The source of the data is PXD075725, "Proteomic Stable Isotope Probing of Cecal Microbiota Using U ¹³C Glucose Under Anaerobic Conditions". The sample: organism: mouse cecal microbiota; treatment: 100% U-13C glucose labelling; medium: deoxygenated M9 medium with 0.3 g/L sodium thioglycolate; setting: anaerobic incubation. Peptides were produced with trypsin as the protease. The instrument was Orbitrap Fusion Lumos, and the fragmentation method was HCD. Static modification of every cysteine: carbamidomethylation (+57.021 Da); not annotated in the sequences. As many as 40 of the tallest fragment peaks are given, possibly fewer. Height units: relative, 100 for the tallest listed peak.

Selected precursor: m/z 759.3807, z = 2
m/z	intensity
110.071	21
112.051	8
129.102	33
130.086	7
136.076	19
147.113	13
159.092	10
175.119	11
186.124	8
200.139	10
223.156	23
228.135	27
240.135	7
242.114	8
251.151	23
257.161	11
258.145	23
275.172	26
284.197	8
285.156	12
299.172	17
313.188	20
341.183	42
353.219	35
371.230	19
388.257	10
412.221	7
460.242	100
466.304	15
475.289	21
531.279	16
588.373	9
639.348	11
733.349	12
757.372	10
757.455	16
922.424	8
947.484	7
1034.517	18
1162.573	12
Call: LNGAGASTLTAEEQR, 99%
Chemical formula: C61H104N20O25 | Monoisotopic mass: 1516.7481 Da | Share of listed intensity explained: 17% | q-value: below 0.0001 | Stretches of unproven order: L1-N2, G5-A6, T8-L9, T10-Q14
Interpreted peaks: y1 at 175.119; y6 at 733.349; y8 at 947.484; y9 at 1034.517; y11 at 1162.573; b2 at 228.135; b3 at 285.156; a2 at 200.139; a3 at 257.161